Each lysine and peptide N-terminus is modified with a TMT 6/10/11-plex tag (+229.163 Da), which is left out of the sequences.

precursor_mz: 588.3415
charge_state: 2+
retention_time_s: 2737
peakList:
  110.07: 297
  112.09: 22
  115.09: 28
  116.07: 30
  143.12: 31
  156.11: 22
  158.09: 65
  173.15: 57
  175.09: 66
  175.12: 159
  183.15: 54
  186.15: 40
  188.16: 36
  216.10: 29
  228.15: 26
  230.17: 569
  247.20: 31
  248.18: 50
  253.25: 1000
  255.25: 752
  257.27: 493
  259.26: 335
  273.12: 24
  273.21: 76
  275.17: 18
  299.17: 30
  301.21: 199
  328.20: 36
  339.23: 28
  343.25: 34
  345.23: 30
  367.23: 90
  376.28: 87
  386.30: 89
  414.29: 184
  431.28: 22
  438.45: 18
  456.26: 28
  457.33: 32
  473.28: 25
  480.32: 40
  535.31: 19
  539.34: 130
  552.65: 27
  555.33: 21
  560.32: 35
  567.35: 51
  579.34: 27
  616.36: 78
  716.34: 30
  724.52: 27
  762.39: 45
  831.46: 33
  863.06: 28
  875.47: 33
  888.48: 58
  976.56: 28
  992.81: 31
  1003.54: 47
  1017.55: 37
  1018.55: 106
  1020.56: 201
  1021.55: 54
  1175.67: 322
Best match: AIW[Oxidation]SQGIR (0.90)
Modified residues: oxidation on W3; Cleavages seen: 7 of 7; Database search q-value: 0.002; Measured neutral mass: 1174.668 Da
Peaks accounted for:
immonium R-NH3	112.09
y1-NH3	158.09
y1	175.12
tag ion	230.17
a1	273.21
b1	301.21
y3-NH3	328.20
y3	345.23
a2	386.30
b2	414.29
y4-NH3	456.26
y4	473.28
y5	560.32
prec-H2O(2+)	579.34
b3	616.36
y6	762.39
b5	831.46
y7	875.47
b6	888.48
prec	1175.67

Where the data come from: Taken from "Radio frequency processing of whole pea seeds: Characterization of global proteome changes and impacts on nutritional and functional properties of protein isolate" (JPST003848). The material is from Lathyrus oleraceus subsp. oleraceus. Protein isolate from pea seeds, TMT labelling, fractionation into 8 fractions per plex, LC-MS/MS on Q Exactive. Digestion protease: trypsin. MS instrument: Q Exactive.